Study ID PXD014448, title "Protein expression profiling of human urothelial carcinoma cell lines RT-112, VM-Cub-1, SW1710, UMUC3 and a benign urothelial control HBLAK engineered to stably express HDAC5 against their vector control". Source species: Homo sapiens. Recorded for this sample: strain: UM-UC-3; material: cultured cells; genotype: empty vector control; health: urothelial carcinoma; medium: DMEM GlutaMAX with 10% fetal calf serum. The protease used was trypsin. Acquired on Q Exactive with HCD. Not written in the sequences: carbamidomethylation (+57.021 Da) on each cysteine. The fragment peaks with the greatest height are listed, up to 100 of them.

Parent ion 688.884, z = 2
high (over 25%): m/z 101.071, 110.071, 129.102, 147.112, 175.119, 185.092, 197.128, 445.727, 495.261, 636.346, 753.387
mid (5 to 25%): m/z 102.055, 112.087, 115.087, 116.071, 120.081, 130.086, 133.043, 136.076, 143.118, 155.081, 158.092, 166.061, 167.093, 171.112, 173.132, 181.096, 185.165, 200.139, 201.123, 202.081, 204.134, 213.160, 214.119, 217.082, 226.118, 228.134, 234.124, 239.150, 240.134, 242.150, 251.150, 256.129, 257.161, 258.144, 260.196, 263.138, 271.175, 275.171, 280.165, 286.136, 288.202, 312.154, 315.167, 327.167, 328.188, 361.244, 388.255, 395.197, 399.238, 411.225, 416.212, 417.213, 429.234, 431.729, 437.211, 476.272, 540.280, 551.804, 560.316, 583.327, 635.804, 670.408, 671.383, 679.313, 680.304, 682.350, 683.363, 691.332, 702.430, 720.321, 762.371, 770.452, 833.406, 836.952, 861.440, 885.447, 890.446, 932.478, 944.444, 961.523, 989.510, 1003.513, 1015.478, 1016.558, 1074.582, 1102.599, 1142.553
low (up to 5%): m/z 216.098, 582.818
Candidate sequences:
- RIEPADAHVLQK	99%
Formula: C60H101N19O18 | Calculated mass: 1375.7572 Da | Explained intensity: 41% | Backbone bonds with an ion: 7 of 11
Peak identities:
101.071  imm Q
102.055  imm E
110.071  imm H
112.087  imm R-NH3
129.102  y1-H2O
130.086  y1-NH3
147.112  y1
257.161  y2-H2O
258.144  y2-NH3
275.171  y2
388.255  y3
399.238  b3
411.225  IEPA internal
437.211  b8-NH3²⁺
445.727  b8²⁺
495.261  b9²⁺
551.804  b10²⁺
682.350  b6
753.387  b7
890.446  b8
961.523  a9
989.510  b9
1102.599  b10
Apparently also in the isolation window: TTTAAAVASTGPSSR (2+, m/z 689.35): y1 175.119, y7 691.332, y8 762.371, y9 861.440, y10 932.478, y11 1003.513